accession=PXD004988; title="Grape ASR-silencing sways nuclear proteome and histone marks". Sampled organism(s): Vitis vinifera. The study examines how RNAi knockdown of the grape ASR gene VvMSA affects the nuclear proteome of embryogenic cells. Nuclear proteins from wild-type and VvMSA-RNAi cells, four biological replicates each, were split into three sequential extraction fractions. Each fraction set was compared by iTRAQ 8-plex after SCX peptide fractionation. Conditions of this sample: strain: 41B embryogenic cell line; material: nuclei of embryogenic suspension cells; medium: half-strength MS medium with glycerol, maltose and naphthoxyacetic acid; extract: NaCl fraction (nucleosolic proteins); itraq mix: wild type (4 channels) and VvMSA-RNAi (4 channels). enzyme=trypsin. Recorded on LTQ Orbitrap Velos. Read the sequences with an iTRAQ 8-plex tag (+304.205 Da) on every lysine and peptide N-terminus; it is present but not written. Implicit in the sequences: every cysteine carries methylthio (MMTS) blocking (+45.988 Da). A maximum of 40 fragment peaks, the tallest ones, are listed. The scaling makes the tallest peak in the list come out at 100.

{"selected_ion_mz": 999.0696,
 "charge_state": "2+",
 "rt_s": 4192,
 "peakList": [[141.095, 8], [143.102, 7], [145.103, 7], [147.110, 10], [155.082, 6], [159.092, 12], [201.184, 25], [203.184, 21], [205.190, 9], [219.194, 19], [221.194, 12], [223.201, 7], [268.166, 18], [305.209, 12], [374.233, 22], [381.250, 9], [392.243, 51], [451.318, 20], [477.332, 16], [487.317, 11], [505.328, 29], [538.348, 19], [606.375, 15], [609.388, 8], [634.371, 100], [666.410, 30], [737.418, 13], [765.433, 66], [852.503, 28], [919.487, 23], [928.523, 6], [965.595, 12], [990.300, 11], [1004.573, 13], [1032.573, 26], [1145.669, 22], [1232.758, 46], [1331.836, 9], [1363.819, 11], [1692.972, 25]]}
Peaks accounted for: {"internal-PG": 155.08, "imm(W)": 159.09, "internal-PGL": 268.17, "whole tag": 305.21, "internal-PGLL": 381.25, "b1": 392.24, "y1": 451.32, "a2": 477.33, "b2-18": 487.32, "b2": 505.33, "y2": 538.35, "a3": 606.38, "y3": 609.39, "b3": 634.37, "y4": 666.41, "a4": 737.42, "b4": 765.43, "y5": 852.50, "b6": 919.49, "y6": 965.60, "a7": 1004.57, "b7": 1032.57, "b8": 1145.67, "y9": 1232.76}
Call: SIEMPGLLWGASK (prob. 99%)
Modified residues: only the fixed ones
Molecular formula: C77[13C]14H149N21[15N]2O24S
Calculated monoisotopic mass: 1996.1277 Da
Share of listed intensity explained: 74%
Backbone bonds with an ion: 11 of 12
Source protein: Translation elongation factor EF1B beta/delta subunit guanine nucleotide exchange domain-containing protein (VitviT2T_008774, A0ABY9C2U5)
Location: 162-174
Neutral mass: 1996.125 Da
Residues the ladder does not order: P5-G6